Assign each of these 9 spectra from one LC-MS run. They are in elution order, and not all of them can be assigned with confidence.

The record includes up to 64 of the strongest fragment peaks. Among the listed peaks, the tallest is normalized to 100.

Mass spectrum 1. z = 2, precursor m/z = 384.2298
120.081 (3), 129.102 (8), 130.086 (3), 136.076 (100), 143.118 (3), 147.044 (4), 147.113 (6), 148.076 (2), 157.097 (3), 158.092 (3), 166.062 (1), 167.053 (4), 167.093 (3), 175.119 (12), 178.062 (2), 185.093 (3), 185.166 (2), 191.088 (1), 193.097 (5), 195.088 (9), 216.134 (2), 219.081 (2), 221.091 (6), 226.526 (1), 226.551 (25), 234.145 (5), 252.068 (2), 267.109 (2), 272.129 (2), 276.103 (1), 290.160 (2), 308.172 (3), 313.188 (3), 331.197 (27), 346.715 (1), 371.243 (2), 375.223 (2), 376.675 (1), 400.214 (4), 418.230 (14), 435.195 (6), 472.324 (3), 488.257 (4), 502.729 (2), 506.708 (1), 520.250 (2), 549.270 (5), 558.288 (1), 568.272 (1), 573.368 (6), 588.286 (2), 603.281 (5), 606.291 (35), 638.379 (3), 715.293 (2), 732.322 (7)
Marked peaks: none made
Rank 1: not identified
Observed mass: 766.445 Da

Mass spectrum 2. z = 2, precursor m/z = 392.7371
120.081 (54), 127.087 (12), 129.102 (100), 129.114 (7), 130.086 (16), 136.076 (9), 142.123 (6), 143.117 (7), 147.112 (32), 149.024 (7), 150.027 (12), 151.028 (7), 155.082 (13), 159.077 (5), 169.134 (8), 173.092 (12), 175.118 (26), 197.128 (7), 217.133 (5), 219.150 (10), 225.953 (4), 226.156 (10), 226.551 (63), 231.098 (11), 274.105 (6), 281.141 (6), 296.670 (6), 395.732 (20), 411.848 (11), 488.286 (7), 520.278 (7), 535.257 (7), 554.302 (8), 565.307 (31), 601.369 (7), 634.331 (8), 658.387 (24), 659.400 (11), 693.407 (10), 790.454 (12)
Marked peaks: none made
Rank 1: unknown
Observed mass: 783.460 Da

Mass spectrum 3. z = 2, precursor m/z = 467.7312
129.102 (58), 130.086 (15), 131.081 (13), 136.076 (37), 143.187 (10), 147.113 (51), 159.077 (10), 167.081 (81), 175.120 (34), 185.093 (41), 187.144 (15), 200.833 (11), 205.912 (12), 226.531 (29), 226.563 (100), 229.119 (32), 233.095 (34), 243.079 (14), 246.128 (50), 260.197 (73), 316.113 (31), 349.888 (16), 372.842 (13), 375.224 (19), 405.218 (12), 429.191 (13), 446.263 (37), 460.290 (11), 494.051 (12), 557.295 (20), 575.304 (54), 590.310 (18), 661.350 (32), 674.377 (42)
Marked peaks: [(129.102, "y1-H2O"), (130.086, "y1-NH3"), (147.113, "y1"), (233.095, "a2"), (243.079, "b2-H2O"), (260.197, "y2"), (316.113, "internal EAD"), (375.224, "y3"), (446.263, "y4"), (557.295, "y5-H2O"), (575.304, "y5"), (674.377, "y6")]
Rank 1: EMVEADLK (confidence 98%)
Calculated monoisotopic mass: 933.4477 Da; Intensity explained: 43%; Observed mass: 933.448 Da

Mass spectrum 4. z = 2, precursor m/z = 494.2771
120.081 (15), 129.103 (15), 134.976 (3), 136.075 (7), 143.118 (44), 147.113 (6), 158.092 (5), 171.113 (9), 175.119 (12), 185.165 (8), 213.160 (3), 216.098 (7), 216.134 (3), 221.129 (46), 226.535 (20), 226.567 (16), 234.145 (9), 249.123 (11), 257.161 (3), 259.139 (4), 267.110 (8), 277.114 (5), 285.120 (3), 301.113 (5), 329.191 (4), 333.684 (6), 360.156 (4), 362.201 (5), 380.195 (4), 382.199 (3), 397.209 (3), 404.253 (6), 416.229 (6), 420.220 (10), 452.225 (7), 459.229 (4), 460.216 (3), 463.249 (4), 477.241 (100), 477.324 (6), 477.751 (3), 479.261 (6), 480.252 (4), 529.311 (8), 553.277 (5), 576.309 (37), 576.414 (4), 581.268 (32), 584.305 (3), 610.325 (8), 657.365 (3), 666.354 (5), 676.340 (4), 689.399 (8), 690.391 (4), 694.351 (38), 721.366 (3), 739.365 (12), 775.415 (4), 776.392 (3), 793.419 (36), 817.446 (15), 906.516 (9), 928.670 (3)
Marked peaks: [(129.103, "y1-H2O"), (143.118, "a2"), (147.113, "y1"), (171.113, "b2"), (216.134, "y2-H2O"), (234.145, "y2"), (404.253, "y4"), (584.305, "b6"), (817.446, "y8")]
Rank 1: GLGDQIAVSK (confidence 50%)
Observed mass: 986.540 Da
Apparently also in the isolation window: SQVHEIVLVGGSTR, 3+, precursor 494.61. Ions: y1 175.119, b2 216.098, y4 420.220, b4 452.225, y5 477.241, y6 576.309, b5 581.268, y7 689.399, b6 694.351, b7 793.419

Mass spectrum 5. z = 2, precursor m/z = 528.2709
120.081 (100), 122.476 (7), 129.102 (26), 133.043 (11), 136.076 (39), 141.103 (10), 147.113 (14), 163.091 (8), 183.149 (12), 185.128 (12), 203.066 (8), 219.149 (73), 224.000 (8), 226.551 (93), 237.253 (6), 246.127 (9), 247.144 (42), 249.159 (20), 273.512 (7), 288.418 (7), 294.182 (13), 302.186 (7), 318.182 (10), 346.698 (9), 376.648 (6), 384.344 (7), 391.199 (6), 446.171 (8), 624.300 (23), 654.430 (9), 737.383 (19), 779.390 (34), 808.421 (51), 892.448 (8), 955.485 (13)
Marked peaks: none made
Rank 1: no confident match
Observed mass: 1054.527 Da
Some peaks fit a peptide that may have been co-isolated: VFALSNEFK, 2+, precursor 527.78. Ions: y1 147.113, b2 247.144, y2 294.182, b3 318.182, y5 624.300, y6 737.383, y7 808.421, y8 955.485

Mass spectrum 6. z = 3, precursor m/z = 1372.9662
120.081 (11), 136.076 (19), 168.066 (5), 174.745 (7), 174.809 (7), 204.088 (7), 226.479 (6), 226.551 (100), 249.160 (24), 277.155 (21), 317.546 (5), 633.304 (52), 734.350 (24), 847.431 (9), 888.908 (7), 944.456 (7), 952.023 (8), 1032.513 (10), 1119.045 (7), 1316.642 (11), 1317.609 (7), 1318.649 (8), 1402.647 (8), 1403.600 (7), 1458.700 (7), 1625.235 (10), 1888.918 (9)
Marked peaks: none made
Rank 1: none found
Observed mass: 4115.877 Da

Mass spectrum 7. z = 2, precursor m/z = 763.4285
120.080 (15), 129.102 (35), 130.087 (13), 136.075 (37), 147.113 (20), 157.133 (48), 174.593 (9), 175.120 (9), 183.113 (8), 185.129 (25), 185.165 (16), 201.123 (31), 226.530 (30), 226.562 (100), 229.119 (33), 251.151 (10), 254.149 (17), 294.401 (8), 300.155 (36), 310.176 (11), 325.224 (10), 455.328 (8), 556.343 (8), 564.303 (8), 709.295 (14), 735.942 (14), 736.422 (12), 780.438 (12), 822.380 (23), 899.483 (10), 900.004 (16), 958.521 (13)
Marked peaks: none made
Rank 1: no reliable match
Observed mass: 1524.842 Da

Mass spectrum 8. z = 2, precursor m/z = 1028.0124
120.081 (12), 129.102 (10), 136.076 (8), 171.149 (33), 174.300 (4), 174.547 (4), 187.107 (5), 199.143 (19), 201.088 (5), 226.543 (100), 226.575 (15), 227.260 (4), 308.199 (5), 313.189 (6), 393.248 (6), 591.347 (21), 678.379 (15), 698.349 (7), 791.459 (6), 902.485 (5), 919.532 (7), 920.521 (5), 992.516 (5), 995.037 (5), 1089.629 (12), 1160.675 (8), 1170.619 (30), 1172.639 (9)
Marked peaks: [(120.081, "imm(F)"), (129.102, "y1-H2O"), (591.347, "y5"), (1089.629, "y10")]
Rank 1: DFSASSGGKERGIDGMLVTK (confidence 60%)
Observed mass: 2054.010 Da

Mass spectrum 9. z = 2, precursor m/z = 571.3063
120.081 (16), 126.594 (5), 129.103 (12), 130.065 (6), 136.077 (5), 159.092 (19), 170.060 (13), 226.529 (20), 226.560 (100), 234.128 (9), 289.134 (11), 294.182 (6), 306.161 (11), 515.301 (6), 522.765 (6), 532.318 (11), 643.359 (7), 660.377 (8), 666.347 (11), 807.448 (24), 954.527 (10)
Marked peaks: none made
Rank 1: none found
Observed mass: 1140.598 Da

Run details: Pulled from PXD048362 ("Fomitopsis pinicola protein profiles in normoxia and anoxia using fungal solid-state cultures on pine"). Source species: Fomitopsis pinicola. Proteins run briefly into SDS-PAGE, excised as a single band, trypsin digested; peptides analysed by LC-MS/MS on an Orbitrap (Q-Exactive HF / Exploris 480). The enzyme used for digestion was trypsin. MS used: Orbitrap Exploris 480.